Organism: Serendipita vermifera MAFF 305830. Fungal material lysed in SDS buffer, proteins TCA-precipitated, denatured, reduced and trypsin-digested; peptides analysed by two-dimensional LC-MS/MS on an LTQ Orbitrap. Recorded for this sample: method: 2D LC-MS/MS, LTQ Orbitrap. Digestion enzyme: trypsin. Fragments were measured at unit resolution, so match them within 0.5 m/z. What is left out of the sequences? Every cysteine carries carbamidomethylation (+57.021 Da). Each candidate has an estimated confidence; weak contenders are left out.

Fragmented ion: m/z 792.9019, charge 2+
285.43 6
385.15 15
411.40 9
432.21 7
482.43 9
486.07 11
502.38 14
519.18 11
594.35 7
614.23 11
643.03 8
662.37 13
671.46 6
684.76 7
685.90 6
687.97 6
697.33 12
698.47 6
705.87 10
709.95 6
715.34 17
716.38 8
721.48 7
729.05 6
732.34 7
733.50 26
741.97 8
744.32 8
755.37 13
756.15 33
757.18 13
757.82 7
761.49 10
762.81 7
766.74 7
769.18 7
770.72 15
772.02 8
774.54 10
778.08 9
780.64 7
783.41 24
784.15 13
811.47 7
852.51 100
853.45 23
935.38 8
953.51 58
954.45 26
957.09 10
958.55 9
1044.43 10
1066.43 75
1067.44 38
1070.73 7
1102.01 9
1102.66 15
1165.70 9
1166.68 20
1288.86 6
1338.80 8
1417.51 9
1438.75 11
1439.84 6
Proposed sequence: SFGQVLTGPEASYTK
Estimated confidence: very strong
Formula: C71H109N17O24 | Calculated mass: 1583.7831 Da | Precursor error: +3.9 ppm | Matched intensity: 50% | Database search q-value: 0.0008 | Measured neutral mass: 1583.789 Da | Residues the ladder does not order: S1-Q4, G8-S12, Y13-T14
Labelled peaks:
y3	411.40
b5-17	502.38
b5	519.18
b6-18	614.23
b7-18	715.34
b7	733.50
prec-18^2	784.15
y8	852.51
y8 isotope	853.45
y9-18	935.38
y9	953.51
y9 isotope	954.45
y10	1066.43
y10 isotope	1067.44
b11-17	1070.73
y11	1165.70
b14	1438.75
b14 isotope	1439.84